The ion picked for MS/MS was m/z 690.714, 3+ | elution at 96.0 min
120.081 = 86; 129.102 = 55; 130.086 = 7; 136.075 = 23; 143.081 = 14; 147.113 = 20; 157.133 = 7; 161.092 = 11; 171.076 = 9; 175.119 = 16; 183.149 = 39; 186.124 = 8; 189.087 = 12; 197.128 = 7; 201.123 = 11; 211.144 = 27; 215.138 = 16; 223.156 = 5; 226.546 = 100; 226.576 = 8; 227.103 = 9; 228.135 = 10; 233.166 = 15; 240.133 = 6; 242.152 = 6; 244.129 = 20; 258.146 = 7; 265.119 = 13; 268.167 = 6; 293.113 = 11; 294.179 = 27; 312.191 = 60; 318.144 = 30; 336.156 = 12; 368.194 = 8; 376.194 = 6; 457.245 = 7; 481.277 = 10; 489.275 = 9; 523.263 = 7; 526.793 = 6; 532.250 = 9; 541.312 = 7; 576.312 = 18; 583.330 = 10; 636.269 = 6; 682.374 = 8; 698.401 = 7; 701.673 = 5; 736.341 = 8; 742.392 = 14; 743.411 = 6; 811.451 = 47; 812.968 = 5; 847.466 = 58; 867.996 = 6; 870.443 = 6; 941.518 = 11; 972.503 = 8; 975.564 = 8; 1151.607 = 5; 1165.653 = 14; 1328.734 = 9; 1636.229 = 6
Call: STFIPELTLRDNLLYFK
How sure: fairly confident, 90%
Modified residues: none
Molecular formula: C98H152N22O27
Calculated monoisotopic mass: 2069.1197 Da
Cleavages seen: 7 of 16
Organism: Fervidobacterium pennivorans
Residues whose order the peaks leave open: S1-T2, P5-E6, L7-L14
Annotation: 120.081 imm(F), 129.102 y1-18, 811.451 y13^2+, 318.144 b3-18, 294.179 y2, 136.075 imm(Y), 147.113 y1, 742.392 b13-17^2+, 336.156 b3, 189.087 b2, 161.092 a2, 941.518 y15^2+, 171.076 b2-18, 457.245 y3, 698.401 y11^2+, 130.086 y1-17, 867.996 y14^2+

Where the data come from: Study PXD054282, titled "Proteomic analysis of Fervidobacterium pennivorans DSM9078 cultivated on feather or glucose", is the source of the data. The sample was sourced from Fervidobacterium pennivorans DSM 9078. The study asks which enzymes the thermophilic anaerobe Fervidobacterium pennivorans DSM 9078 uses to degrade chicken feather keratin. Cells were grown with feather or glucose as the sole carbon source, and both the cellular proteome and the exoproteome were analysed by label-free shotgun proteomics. Experimental condition: strain: DSM 9078; genome: CP003260. Cleaved with trypsin. Analysis was carried out on Orbitrap Exploris 480.